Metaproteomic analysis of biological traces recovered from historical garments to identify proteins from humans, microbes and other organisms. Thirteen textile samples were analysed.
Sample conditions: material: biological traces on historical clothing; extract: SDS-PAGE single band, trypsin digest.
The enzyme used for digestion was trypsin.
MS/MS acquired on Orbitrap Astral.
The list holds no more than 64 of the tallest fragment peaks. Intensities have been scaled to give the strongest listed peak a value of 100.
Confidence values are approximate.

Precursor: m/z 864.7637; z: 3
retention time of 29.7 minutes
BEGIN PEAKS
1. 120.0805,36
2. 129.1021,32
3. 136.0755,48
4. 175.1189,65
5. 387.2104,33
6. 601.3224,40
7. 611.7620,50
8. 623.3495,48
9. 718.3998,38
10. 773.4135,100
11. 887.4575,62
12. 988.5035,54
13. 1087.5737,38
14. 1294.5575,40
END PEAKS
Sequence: GAHLAM(+15.99)YFADEAIVVTNPEVSSVR [high]
Modifications: oxidation on M6; Chemical formula: C114H178N30O37S; Precursor error: +0.1 ppm; Backbone bonds with an ion: 6 of 23; Order not fixed by the main ion series: G1-E11, A12-V14, P18-V23
Ions assigned:
immonium F: 120.0805
immonium Y: 136.0755
y(1): 175.1189
y(7) 2+: 387.2104
b(11) 2+: 611.7620
y(7): 773.4135
y(8): 887.4575
y(9): 988.5035
y(10): 1087.5737